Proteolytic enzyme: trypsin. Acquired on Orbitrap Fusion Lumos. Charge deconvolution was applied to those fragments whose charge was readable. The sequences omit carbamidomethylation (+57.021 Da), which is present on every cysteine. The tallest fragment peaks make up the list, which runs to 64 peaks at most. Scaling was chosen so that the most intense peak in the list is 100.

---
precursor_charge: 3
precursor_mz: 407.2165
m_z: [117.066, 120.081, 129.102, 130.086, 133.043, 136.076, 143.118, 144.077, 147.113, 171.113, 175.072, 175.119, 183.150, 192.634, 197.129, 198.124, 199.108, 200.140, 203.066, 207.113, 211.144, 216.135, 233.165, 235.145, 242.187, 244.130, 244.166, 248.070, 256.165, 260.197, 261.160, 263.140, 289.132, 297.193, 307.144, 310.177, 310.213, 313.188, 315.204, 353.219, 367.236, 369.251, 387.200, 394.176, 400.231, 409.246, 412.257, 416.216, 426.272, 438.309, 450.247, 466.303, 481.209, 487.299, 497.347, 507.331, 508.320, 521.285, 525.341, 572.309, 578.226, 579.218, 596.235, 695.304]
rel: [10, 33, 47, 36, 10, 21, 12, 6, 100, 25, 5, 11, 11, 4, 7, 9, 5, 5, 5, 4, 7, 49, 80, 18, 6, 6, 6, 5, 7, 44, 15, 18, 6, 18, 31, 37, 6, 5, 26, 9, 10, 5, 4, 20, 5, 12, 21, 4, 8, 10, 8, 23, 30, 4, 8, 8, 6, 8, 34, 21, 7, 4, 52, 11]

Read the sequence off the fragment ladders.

Precursor m/z 407.2165 at 3+ works out to 1218.628 Da neutral mass.

The y series is read from the C-terminus and starts from water plus a proton (19.018):
y1 147.113: +128.095 = K
y2 307.144: +160.031 = C(+57.02)
y3 394.176: +87.032 = S
y4 481.209: +87.033 = S
y5 596.235: +115.026 = D
y6 695.304: +99.069 = V
From the final y ion to the whole peptide (MH+): 524.33 = unidentified residues

Start at 1.007 (a proton) and follow the b series from the N-terminus:
b2 216.135: +215.128 = a gap that fits K + S (order open)
b3 315.204: +99.069 = V
b4 412.257: +97.053 = P
b5 525.341: +113.084 = L/I

The steps fix <gap 215.128>VPLVDSSCK, where a mass stands for residues that they leave open. Mass does not tell L from I, so L stands for either.

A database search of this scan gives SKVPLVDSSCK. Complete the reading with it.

215.128: SK, 215.127 by calculation
Total: 1218.628 Da calculated, 1218.628 Da from the precursor.

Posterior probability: 0.99
Annotation: y1+ at 147.113, y2+ at 307.144, y3+ at 394.176, y4+ at 481.209, y5+ at 596.235, y6+ at 695.304, b2+ at 216.135, b3+ at 315.204, b4+ at 412.257, b5+ at 525.341, y1-H2O+ at 129.102, y1-NH3+ at 130.086, y2-H2O+ at 289.132, y5-H2O+ at 578.226, b2-H2O+ at 198.124, b2-NH3+ at 199.108, b3-H2O+ at 297.193, b5-H2O+ at 507.331, a5+ at 497.347, SS internal at 175.072, PL-CO internal at 183.150, VP internal at 197.129, DS internal at 203.066, PL internal at 211.144, SC internal at 248.070, VPL internal at 310.213, KVPL internal at 438.309, imm(C(cam)) at 133.043